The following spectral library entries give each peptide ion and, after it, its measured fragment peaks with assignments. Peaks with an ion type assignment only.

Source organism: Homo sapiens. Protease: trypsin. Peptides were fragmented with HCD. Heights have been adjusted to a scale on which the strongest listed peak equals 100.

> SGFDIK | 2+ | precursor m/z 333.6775
117.067 31 a2
120.082 84 F immonium
129.103 90 y1-H2O
130.087 36 y1-NH3
145.062 31 b2
147.114 64 y1
177.103 16 internal GF-CO
205.099 9 internal GF
242.188 19 y2-H2O
260.198 100 y2
263.104 20 internal FD
320.125 41 internal GFD
375.225 7 y3
433.209 5 internal GFDI
522.297 22 y4
579.319 28 y5
Match probability: 0.99